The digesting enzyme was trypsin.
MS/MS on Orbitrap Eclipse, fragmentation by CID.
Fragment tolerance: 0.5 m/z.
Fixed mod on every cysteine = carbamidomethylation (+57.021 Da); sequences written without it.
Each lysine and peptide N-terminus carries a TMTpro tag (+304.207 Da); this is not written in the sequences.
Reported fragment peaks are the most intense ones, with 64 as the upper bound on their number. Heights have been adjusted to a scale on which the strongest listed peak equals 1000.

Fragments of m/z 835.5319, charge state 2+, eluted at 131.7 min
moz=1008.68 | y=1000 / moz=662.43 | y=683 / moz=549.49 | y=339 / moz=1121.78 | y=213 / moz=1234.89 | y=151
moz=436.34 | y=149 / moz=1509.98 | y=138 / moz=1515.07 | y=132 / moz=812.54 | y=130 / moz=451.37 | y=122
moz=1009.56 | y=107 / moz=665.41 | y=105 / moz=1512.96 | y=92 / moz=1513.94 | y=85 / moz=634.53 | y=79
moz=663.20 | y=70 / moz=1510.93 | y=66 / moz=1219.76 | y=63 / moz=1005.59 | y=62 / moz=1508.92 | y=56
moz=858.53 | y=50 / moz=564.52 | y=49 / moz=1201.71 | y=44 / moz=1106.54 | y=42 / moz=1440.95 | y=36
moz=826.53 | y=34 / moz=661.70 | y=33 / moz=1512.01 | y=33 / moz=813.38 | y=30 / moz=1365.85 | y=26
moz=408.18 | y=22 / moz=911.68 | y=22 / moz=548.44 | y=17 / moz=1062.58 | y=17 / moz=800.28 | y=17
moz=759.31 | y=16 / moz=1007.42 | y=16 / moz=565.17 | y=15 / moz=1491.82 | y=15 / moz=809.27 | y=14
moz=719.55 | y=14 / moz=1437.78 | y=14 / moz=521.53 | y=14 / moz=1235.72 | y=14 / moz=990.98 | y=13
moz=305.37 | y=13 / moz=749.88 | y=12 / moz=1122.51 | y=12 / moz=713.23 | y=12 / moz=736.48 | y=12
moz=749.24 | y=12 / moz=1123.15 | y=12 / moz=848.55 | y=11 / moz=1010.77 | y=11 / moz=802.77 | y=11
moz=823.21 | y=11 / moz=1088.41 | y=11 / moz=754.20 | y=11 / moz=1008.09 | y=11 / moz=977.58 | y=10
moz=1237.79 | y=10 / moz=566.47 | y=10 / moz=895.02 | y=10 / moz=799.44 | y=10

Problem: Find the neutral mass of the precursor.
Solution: Using (m/z − 1.00728) × 2, the mass is 1669.049 Da.

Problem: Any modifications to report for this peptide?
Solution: The answer is no.

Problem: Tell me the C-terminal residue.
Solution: Residue: lysine (K).

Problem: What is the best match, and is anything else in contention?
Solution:
  MLLPVFTLK (99%)

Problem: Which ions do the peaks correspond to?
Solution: 408.18: a_1, 436.34: b_1, 451.37: y_1, 549.49: b_2, 564.52: y_2, 634.53: a_3, 662.43: b_3, 665.41: y_3, 812.54: y_4, 813.38: y_4 M+1, 826.53: precursor-H2O 2+, 858.53: b_5, 911.68: y_5, 1005.59: b_6, 1008.68: y_6, 1009.56: y_6 M+1, 1121.78: y_7, 1201.71: b_8-H2O, 1219.76: b_8, 1234.89: y_8, 1235.72: y_8 M+1

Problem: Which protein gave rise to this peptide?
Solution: BBSome complex member BBS2 (Bbs2, Q9CWF6), residues 1 to 9.

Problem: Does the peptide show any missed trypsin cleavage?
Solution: It has none.

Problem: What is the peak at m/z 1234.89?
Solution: m/z: 1234.89 | Ion: y_8 | Description: the last 8 residues (LLPVFTLK), charge 1+

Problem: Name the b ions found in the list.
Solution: b1, b2, b3, b5, b6 and b8.